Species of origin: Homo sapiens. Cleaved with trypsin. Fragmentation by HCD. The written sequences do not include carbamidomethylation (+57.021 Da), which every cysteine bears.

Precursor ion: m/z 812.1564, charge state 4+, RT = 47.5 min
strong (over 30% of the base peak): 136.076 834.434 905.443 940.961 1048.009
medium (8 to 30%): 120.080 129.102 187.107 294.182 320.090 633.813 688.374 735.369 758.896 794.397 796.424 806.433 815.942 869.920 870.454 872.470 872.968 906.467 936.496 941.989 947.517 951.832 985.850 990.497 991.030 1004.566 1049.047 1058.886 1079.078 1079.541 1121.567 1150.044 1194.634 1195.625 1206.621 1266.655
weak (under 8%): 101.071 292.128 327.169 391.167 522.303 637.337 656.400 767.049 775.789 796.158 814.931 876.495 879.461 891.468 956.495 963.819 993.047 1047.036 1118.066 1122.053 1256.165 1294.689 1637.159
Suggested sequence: AGYTDKVVIGM[Oxidation]DVAASEFFRSGKYDLDFK
Match confidence: strong
Not ruled out: none in contention
PTMs: oxidation on M11; Molecular formula: C147H221N35O46S; Calculated monoisotopic mass: 3244.5751 Da; Intensity explained: 51%; Bonds covered: 10 of 28; From protein: Alpha-enolase (ENO1, P06733); Position in protein: 234-262; Order not fixed by the main ion series: A1-Y3, T4-V7, G10-M11, S16-D27, F28-K29
Ion assignments: 101.071 a(2), 120.080 imm F, 129.102 y(1)-18, 136.076 imm Y, 292.128 b(3), 294.182 y(2), 320.090 GM[Oxidation]D internal, 633.813 b(12)^2+, 735.369 b(7), 834.434 b(8), 869.920 y(14)^2+, 905.443 y(15)^2+, 940.961 y(16)^2+, 947.517 b(9), 990.497 y(17)^2+, 1048.009 y(18)^2+, 1122.053 b(21)-18^2+, 1150.044 y(20)^2+